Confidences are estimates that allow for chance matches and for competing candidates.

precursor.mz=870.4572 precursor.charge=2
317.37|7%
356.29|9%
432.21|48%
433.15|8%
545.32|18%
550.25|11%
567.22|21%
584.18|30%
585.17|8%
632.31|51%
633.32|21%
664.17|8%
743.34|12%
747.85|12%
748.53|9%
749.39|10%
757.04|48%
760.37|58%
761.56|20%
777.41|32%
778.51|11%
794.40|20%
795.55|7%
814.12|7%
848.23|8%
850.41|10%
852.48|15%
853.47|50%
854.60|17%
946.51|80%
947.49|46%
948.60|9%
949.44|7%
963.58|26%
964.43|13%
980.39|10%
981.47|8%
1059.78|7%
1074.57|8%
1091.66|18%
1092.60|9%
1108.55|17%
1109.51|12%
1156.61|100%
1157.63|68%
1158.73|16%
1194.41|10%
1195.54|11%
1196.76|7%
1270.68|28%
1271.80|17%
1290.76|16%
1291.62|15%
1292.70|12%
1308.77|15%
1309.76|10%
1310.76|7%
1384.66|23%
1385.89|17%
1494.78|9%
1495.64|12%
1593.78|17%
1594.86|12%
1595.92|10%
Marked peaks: y3 317.37 | y4 432.21 | y5 545.32 | y6 632.31 | y7 760.37 | y8 946.51 | y10 1156.61 | y11 1270.68 | y12 1384.66 | y13++ 757.04 | b3 356.29 | b5 584.18 | b7 794.40 | b8 980.39 | b9 1108.55 | b10 1195.54 | b11 1308.77 | b14 1593.78 | y7-NH3 743.34 | b5-NH3 567.22 | b6-NH3 664.17 | b7-NH3 777.41 | b13 or y13-H2O 1494.78 | y4 isotope 433.15 | b5 isotope 585.17 | y6 isotope 633.32 | y7 isotope 761.56 | b7-NH3 isotope 778.51 | b7 isotope 795.55 | y8 isotope 947.49 | b9 isotope 1109.51 | y10 isotope 1157.63 | y11 isotope 1271.80 | b11 isotope 1309.76 | b14 isotope 1594.86
Peptide: NLQNNPIWQSIN[+0.9840]AVK, strong, 95%
PTMs: deamidation on N12
Mass error: -0.2 ppm
Explained intensity: 71%
Cleavages seen: 11 of 14
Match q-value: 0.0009
Protein: Iron complex transport system substrate-binding protein (HNR31_001418, A0A7V9Z5X2)
Residues: 283-297
Organism: Thermaerobacillus caldiproteolyticus
Observed mass: 1738.900 Da

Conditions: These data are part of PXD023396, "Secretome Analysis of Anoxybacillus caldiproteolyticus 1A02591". The sample comes from Thermaerobacillus caldiproteolyticus. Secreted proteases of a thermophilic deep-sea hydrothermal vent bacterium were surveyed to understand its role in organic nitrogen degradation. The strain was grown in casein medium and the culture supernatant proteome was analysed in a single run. The proteins were cleaved with trypsin. Mass spectrometer LTQ Orbitrap Elite, fragmentation CID. The fragment scans are low resolution (about ±0.5 m/z).